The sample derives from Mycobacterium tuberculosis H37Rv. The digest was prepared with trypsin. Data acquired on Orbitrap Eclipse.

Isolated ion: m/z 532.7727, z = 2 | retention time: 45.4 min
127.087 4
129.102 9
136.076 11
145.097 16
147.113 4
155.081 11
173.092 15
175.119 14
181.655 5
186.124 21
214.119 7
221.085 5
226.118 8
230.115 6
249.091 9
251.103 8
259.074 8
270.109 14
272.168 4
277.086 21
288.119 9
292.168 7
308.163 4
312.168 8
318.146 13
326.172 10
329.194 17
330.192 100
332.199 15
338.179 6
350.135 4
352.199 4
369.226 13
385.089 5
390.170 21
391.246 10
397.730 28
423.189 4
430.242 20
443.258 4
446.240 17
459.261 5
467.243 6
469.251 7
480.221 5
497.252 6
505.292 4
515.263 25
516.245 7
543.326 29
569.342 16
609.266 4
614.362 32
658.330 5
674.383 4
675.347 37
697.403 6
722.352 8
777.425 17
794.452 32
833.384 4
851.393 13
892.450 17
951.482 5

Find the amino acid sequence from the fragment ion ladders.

A precursor at m/z 532.7727 with charge 2+ means a neutral mass of 1063.531 Da.

y fragments, read from the C-terminus, starting with one water and one proton (19.018):
y1 175.119: +156.101 = R
y3 329.194: +154.075 = a mass that would fit G + P
y4 430.242: +101.048 = T
y5 543.326: +113.084 = L/I
y6 614.362: +71.036 = A
y7 777.425: +163.063 = Y
y8 892.450: +115.025 = D
How far from the last y ion to MH+? 172.09 = a mass that would fit A + T

b series read N-terminus first; origin at a proton (1.007):
b2 173.092: +172.085 = a mass that would fit A + T
b3 288.119: +115.027 = D

Result: (172.085 Da)DYALT(154.075 Da)R, incomplete where a mass is shown. L = Leu or Ile.

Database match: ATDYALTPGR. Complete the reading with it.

The gap of 172.085 is AT, calculated 172.085.
The gap of 154.075 is PG, calculated 154.074.
Its calculated mass is 1063.530 Da, and the precursor gives 1063.531.

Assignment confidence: 99%
Annotation: [(175.12, "y1 +R"), (329.19, "y3 +PG"), (430.24, "y4 +T"), (543.33, "y5 +L"), (272.17, "y5++"), (614.36, "y6 +A"), (777.43, "y7 +Y"), (892.45, "y8 +D"), (497.25, "y9++ +T"), (173.09, "b2 +AT"), (288.12, "b3 +D"), (312.17, "y3-NH3"), (155.08, "b2-H2O"), (270.11, "b3-H2O"), (145.10, "a2"), (350.14, "int(DYA)"), (136.08, "imm(Y)")]